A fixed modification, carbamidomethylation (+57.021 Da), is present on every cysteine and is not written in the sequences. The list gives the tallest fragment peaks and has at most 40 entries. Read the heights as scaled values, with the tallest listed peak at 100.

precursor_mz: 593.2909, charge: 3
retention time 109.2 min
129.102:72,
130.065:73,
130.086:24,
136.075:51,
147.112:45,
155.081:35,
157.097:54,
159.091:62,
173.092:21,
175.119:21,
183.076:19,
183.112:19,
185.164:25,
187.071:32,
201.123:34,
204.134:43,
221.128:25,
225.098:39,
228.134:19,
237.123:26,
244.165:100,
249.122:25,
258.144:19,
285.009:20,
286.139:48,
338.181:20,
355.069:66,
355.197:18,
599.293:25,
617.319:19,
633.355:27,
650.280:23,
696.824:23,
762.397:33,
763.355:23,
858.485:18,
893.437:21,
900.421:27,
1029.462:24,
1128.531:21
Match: VGEVTYVEHLMDAEGK selected as M+1
Est. probability: 90%
Close rivals: nothing close
Modified residues: none; Theoretical neutral mass: 1775.8400 Da; Measured neutral mass: 1776.851 Da (M+1 peak); Order not shown by the fragments: V1-G2, T5-Y6, M11-E14
Peak identities: 147.112 -> y1+, 204.134 -> y2+, 650.280 -> y6+, 763.355 -> y7+, 900.421 -> y8+, 1029.462 -> y9+, 1128.531 -> y10+, 696.824 -> y12++, 157.097 -> b2+, 286.139 -> b3+, 130.086 -> y1-NH3+, 129.102 -> a2+, 258.144 -> a3+, 136.075 -> imm Y

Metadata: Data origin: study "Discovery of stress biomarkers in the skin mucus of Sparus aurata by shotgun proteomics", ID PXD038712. In terms of species, the sample is from Sparus aurata. Experimental condition: material: skin mucus; treatment: hypoxia. The proteins had been digested by trypsin. Spectrometer: Q Exactive.